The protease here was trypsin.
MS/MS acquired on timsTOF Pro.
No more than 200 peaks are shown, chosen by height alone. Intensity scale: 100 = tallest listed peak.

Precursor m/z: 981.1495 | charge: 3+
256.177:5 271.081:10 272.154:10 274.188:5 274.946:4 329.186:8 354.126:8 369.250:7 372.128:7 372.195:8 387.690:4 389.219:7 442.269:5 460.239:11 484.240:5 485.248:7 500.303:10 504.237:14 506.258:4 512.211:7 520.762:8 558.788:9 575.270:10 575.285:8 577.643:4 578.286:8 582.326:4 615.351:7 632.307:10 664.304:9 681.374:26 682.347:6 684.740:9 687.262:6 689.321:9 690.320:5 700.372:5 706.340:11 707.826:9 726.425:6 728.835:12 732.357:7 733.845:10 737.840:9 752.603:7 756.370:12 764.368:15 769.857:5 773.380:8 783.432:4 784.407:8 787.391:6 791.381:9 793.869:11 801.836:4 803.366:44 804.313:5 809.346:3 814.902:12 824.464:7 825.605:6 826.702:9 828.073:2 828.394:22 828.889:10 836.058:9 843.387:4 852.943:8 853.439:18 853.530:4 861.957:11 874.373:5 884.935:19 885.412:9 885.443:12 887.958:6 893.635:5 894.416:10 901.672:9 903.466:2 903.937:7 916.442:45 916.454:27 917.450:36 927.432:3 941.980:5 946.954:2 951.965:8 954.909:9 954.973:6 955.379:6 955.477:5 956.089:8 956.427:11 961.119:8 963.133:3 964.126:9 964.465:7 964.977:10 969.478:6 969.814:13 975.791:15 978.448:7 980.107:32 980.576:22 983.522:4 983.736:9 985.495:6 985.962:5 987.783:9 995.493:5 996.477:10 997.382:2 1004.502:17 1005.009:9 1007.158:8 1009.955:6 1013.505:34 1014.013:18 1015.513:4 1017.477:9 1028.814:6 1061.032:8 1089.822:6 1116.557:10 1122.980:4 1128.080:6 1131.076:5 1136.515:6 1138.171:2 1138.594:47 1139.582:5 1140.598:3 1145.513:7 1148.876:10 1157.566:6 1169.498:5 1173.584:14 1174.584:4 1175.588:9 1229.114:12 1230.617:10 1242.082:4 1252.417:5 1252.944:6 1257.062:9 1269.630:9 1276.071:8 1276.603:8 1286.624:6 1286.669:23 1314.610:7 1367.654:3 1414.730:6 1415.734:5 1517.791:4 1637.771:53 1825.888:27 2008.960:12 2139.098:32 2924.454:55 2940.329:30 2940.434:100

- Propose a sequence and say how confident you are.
  DNRVPVTADAVC[+57.0215]QTQLGTVINNADDVR
Assignment confidence: 0.99

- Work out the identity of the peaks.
    274.188 y2 +VR
  389.219 y3 +D
  504.237 y4 +D
  575.285 y5 +A
  689.321 y6 +N
  803.366 y7 +N
  916.442 y8 +I
  1015.513 y9 +V
  1116.557 y10 +T
  558.788 y10^2
  1173.584 y11 +G
  1286.669 y12 +L
  1414.730 y13 +Q
  951.965 y17^2
  1229.114 y23^2
  485.248 b4
  681.374 b6 +PV
  853.439 b8 +TA
  1138.594 b11 +DAV
  764.368 b14^2 +C[+57.0215]QT
  828.394 b15^2 +Q
  884.935 b16^2 +L
  1825.888 b17 +G
  1013.505 b19^2 +TV
  2139.098 b20 +I
  256.177 y2-18
  372.195 y3-17
  578.286 y11-18^2
  1269.630 y12-17
  1637.771 b15-18
  954.973 b18-18^2
  2008.960 b19-17
  1004.502 b19-18^2
  1061.032 b20-18^2
  1175.588 b22-17^2
  484.240 internal-PVTAD
  690.320 y6 13C
  828.889 b15^2 13C
  885.443 b16^2 13C
  917.450 y8 13C
  955.477 b18-18^2 13C
  1005.009 b19-18^2 13C
  1014.013 b19^2 13C
  1174.584 y11 13C
  1415.734 y13 13C

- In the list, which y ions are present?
  y2, y3, y4, y5, y6, y7, y8, y9, y10, y11, y12, y13, y17 and y23.

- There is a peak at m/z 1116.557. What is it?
  mz=1116.557; ion=y10; description=the last 10 residues (TVINNADDVR), charge 1+

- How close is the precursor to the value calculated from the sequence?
  The mass error is -3.2 ppm, as the calculated m/z is 981.1526.

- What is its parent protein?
  UDP-3-O-acyl-N-acetylglucosamine deacetylase (lpxC, A0A0H3C9F2), residues 52 to 78.